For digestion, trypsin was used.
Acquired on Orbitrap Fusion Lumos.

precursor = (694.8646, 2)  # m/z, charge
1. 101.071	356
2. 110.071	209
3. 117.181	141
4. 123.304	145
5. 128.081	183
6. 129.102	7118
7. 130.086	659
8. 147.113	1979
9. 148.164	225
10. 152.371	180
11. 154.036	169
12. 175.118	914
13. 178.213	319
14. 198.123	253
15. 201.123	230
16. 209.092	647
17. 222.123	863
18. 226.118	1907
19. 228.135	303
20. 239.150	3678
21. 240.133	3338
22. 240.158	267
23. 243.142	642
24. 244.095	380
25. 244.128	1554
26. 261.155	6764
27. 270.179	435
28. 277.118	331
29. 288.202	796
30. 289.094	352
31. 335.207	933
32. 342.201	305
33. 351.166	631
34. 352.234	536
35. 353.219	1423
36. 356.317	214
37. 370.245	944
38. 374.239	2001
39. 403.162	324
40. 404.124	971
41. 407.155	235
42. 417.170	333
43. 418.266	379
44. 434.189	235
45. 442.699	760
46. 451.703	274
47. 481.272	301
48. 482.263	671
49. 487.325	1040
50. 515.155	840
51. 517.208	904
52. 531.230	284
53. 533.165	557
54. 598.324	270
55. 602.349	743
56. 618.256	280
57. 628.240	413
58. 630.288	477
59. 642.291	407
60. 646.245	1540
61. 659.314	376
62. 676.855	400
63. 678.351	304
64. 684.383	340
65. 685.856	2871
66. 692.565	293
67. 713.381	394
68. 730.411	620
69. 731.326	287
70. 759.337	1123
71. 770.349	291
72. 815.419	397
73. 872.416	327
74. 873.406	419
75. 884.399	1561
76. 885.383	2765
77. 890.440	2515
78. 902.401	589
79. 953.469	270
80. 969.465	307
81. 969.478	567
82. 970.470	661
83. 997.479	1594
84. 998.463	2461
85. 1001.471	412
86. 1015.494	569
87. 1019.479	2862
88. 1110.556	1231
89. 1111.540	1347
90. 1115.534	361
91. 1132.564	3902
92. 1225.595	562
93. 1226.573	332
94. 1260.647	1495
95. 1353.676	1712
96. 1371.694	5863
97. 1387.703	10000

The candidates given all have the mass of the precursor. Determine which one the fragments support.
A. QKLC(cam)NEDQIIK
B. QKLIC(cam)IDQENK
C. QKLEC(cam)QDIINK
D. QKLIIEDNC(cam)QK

Candidate C: QKLEC(cam)QDIINK. Matches among the b and y ions: 5 for A, 6 for B, 15 for C and 5 for D.

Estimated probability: 99%
Peaks accounted for:
101.071	a1+
129.102	y1-H2O+
130.086	y1-NH3+
147.113	y1+
228.135	IN internal
239.150	b2-H2O+
240.133	b2-NH3+
244.128	y2-NH3+
261.155	y2+
289.094	C(cam)Q internal
342.201	DII internal
352.234	b3-H2O+
353.219	b3-NH3+
370.245	b3+
374.239	y3+
403.162	LEC(cam) internal
404.124	C(cam)QD internal
442.699	b7-H2O++
451.703	b7++
481.272	b4-H2O+
482.263	b4-NH3+
487.325	y4+
517.208	C(cam)QDI internal
533.165	EC(cam)QD internal
602.349	y5+
642.291	b5-NH3+
659.314	b5+
685.856	precursor-H2O++
713.381	y6-NH3+
730.411	y6+
770.349	b6-NH3+
872.416	y7-H2O+
873.406	y7-NH3+
884.399	b7-H2O+
885.383	b7-NH3+
890.440	y7+
902.401	b7+
997.479	b8-H2O+
998.463	b8-NH3+
1001.471	y8-H2O+
1015.494	b8+
1019.479	y8+
1110.556	b9-H2O+
1111.540	b9-NH3+
1115.534	y9-NH3+
1132.564	y9+
1225.595	b10-NH3+
1260.647	y10+